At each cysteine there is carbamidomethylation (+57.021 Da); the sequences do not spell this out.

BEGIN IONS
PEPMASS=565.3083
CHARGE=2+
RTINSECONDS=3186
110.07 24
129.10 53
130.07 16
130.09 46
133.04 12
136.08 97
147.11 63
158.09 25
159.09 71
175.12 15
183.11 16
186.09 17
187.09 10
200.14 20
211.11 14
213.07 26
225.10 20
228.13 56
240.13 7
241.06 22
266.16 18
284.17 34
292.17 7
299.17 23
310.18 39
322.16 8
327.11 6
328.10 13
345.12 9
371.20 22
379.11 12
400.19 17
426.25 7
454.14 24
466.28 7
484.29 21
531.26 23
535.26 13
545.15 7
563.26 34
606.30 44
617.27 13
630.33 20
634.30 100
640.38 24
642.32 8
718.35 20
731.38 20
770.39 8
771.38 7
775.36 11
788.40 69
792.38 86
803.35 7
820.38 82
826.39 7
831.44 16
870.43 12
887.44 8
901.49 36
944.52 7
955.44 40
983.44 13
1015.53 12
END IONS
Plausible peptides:
1. INLGTVNQNR at M+1 [90%]
Theoretical neutral mass: 1127.6047 Da | Measured neutral mass: 1128.602 Da (M+1 peak)
Assignments:
- y1, 175.12
- y4, 531.26
- y5, 630.33
- y6, 731.38
- y7, 788.40
- y8, 901.49
- y9, 1015.53
- b2, 228.13
- y1-NH3, 158.09
- y3-NH3, 400.19
- y7-H2O, 770.39
- b2-NH3, 211.11
- a2, 200.14
Likely interfering peptide: NALLYEAAHK, 2+, precursor 565.30. Ions: y1 147.11, b2 186.09, y2 284.17, b3 299.17, y4 426.25, y6 718.35, y7 831.44, y8 944.52

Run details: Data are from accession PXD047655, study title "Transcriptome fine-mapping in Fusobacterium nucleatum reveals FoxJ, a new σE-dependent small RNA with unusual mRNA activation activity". Sample from Fusobacterium nucleatum subsp. nucleatum ATCC 23726. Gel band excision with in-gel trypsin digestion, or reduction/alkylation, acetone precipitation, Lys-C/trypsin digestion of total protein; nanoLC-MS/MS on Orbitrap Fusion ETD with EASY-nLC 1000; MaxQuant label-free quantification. Sample conditions: strain: ATCC 23726; material: cells; genome: NZ_CP028109.1. Digestion: trypsin. Instrument: Orbitrap Fusion (fragmentation by HCD).